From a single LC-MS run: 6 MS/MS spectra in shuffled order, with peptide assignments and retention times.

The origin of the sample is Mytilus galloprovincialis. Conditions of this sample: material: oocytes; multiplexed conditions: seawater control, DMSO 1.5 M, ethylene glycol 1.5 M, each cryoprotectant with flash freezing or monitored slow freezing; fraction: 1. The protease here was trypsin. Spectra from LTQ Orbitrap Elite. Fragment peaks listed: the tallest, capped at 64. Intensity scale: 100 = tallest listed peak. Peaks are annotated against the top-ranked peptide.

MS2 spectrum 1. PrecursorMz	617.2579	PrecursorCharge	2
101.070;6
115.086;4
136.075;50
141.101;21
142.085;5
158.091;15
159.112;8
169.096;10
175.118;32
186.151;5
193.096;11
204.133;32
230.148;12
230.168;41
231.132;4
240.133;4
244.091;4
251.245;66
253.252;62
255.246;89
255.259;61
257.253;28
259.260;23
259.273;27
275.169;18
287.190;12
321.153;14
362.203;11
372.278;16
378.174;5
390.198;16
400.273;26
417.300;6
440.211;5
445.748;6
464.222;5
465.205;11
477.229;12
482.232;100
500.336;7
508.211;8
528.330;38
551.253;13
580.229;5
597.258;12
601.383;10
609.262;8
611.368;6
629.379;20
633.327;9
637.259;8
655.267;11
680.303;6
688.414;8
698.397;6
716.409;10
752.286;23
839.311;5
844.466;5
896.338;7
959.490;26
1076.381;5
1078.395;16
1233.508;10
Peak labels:
m/z 175.118: y(1) +R
m/z 482.232: y(4) +SGY
m/z 597.258: y(5) +N[Deamidated]
m/z 390.198: b(1) +[TMT6plex]-C[Carbamidomethyl]
m/z 477.229: b(2) +S
m/z 637.259: b(3) +C[Carbamidomethyl]
m/z 752.286: b(4) +N[Deamidated]
m/z 839.311: b(5) +S
m/z 896.338: b(6) +G
m/z 158.091: y(1)-17
m/z 321.153: y(2)-17
m/z 378.174: y(3)-17
m/z 464.222: y(4)-18
m/z 465.205: y(4)-17
m/z 580.229: y(5)-17
m/z 362.203: a(1)
m/z 609.262: a(3)
m/z 1233.508: prec
m/z 136.075: imm(Y)
m/z 230.168: tag ion
Peptide matches:
#1 [TMT6plex]-C[Carbamidomethyl]SC[Carbamidomethyl]N[Deamidated]SGYR - 0.99
tR = 46.0 min

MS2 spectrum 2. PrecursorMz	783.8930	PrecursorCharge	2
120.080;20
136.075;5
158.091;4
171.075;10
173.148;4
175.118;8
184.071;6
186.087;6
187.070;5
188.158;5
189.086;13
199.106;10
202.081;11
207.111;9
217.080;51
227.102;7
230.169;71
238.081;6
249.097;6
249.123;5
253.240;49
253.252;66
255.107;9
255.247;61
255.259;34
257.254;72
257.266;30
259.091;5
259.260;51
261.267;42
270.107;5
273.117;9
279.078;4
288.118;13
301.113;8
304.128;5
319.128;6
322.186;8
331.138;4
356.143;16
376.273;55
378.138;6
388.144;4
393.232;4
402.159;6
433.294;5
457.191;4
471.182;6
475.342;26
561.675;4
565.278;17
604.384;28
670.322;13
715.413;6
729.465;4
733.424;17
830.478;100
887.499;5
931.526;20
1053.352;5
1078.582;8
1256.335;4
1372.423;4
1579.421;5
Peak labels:
m/z 376.273: y(1) +K[TMT6plex]
m/z 475.342: y(2) +V
m/z 604.384: y(3) +E
m/z 733.424: y(4) +E
m/z 830.478: y(5) +P
m/z 931.526: y(6) +T
m/z 1078.582: y(7) +F
m/z 217.080: b(2) +TD
m/z 288.118: b(3) +A
m/z 402.159: b(4) +N
m/z 715.413: y(4)-18
m/z 270.107: b(3)-18
m/z 471.182: b(5)-18
m/z 189.086: a(2)
m/z 255.107: int ANS-18
m/z 273.117: int ANS
m/z 301.113: int DAN
m/z 356.143: int PEE
m/z 388.144: int DANS
m/z 457.191: int TPEE
m/z 120.080: imm(F)
m/z 230.169: tag ion
Peptide matches:
#1 TDANSFTPEEVK[TMT6plex] - 0.99
tR = 91.8 min

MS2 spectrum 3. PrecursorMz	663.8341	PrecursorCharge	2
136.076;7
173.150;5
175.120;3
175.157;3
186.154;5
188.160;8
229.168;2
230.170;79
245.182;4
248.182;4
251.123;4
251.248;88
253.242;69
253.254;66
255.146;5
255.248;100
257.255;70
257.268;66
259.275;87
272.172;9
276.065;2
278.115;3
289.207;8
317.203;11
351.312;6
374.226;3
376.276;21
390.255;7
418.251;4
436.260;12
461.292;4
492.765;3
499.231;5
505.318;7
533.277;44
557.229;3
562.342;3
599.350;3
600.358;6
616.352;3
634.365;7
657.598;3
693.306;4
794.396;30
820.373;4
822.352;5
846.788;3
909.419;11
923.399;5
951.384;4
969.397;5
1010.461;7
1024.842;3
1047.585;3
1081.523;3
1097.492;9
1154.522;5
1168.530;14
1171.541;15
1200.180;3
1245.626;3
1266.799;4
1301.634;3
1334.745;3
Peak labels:
m/z 376.276: y(1) +K[TMT6plex]
m/z 505.318: y(2) +E
m/z 634.365: y(3) +E
m/z 794.396: y(4) +C[Carbamidomethyl]
m/z 909.419: y(5) +N[Deamidated]
m/z 1010.461: y(6) +T
m/z 317.203: b(1) +[TMT6plex]-S
m/z 418.251: b(2) +T
m/z 533.277: b(3) +N[Deamidated]
m/z 693.306: b(4) +C[Carbamidomethyl]
m/z 822.352: b(5) +E
m/z 951.384: b(6) +E
m/z 616.352: y(3)-18
m/z 289.207: a(1)
m/z 390.255: a(2)
m/z 923.399: a(6)
m/z 230.170: tag ion
Peptide matches:
#1 [TMT6plex]-STN[Deamidated]C[Carbamidomethyl]EEK[TMT6plex] - 0.99
tR = 52.7 min

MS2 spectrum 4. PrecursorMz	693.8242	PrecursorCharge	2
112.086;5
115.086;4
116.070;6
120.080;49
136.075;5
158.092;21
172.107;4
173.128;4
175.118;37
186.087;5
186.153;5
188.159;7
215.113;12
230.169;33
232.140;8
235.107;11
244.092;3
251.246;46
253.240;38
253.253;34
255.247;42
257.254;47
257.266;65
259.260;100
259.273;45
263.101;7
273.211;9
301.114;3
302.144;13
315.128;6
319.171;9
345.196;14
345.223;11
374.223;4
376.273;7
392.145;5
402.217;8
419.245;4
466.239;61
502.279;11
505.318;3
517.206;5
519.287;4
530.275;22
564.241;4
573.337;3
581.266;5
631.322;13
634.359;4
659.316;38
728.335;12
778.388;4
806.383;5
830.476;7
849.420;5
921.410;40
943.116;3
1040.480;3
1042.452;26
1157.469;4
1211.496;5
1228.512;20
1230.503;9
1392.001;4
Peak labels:
m/z 175.118: y(1) +R
m/z 232.140: y(2) +G
m/z 319.171: y(3) +S
m/z 466.239: y(4) +F
m/z 581.266: y(5) +D
m/z 728.335: y(6) +F
m/z 1042.452: y(9) +GQE
m/z 345.196: b(1) +[TMT6plex]-D
m/z 402.217: b(2) +G
m/z 530.275: b(3) +Q
m/z 659.316: b(4) +E
m/z 806.383: b(5) +F
m/z 921.410: b(6) +D
m/z 158.092: y(1)-17
m/z 215.113: y(2)-17
m/z 302.144: y(3)-17
m/z 564.241: y(5)-17
m/z 374.223: a(2)
m/z 502.279: a(3)
m/z 631.322: a(4)
m/z 778.388: a(5)
m/z 315.128: int GQE
m/z 392.145: int EFD
m/z 112.086: imm(R-17)
m/z 120.080: imm(F)
m/z 230.169: tag ion
Peptide matches:
#1 [TMT6plex]-DGQEFDFSGR - 0.99
tR = 99.2 min

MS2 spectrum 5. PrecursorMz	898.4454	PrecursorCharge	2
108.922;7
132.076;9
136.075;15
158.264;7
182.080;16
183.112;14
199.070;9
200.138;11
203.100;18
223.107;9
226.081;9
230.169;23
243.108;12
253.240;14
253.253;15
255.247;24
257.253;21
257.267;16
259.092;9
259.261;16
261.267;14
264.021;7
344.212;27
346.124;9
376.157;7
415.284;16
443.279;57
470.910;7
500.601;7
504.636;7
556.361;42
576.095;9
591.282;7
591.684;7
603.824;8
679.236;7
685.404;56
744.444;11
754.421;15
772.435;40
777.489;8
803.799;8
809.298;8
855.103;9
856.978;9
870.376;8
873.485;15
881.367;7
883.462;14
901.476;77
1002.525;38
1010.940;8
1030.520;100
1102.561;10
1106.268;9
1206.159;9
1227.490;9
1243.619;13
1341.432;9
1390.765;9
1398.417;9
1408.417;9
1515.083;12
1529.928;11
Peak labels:
m/z 182.080: y(1) +Y
m/z 344.212: b(1) +[TMT6plex]-N
m/z 443.279: b(2) +V
m/z 556.361: b(3) +L
m/z 685.404: b(4) +E
m/z 772.435: b(5) +S
m/z 901.476: b(6) +E
m/z 1030.520: b(7) +E
m/z 1243.619: b(9) +VN
m/z 754.421: b(5)-18
m/z 883.462: b(6)-18
m/z 415.284: a(2)
m/z 744.444: a(5)
m/z 873.485: a(6)
m/z 1002.525: a(7)
m/z 243.108: int NQ
m/z 259.092: int EE
m/z 346.124: int ESE
m/z 136.075: imm(Y)
m/z 230.169: tag ion
Peptide matches:
#1 [TMT6plex]-NVLESEEVNQVGSY - 0.99
tR = 130.2 min

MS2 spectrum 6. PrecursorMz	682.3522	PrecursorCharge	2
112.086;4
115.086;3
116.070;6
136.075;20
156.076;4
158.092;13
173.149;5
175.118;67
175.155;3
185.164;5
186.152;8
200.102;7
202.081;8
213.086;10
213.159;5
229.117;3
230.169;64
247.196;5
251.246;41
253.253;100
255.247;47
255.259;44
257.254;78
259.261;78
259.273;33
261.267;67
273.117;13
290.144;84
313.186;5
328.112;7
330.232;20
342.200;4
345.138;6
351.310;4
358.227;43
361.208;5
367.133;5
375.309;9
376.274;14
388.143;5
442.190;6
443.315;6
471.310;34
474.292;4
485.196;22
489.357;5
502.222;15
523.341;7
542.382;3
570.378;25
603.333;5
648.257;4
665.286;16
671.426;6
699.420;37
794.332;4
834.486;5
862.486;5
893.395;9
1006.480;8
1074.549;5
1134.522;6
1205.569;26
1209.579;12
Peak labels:
m/z 175.118: y(1) +R
m/z 290.144: y(2) +D
m/z 502.222: y(4) +PD
m/z 665.286: y(5) +Y
m/z 794.332: y(6) +E
m/z 893.395: y(7) +V
m/z 1006.480: y(8) +L
m/z 358.227: b(1) +[TMT6plex]-Q
m/z 471.310: b(2) +L
m/z 570.378: b(3) +V
m/z 699.420: b(4) +E
m/z 862.486: b(5) +Y
m/z 158.092: y(1)-17
m/z 273.117: y(2)-17
m/z 388.143: y(3)-17
m/z 485.196: y(4)-17
m/z 648.257: y(5)-17
m/z 330.232: a(1)
m/z 443.315: a(2)
m/z 542.382: a(3)
m/z 671.426: a(4)
m/z 834.486: a(5)
m/z 328.112: int PDD
m/z 342.200: int LVE
m/z 112.086: imm(R-17)
m/z 136.075: imm(Y)
m/z 230.169: tag ion
Peptide matches:
#1 [TMT6plex]-QLVEYPDDR - 0.99
tR = 91.1 min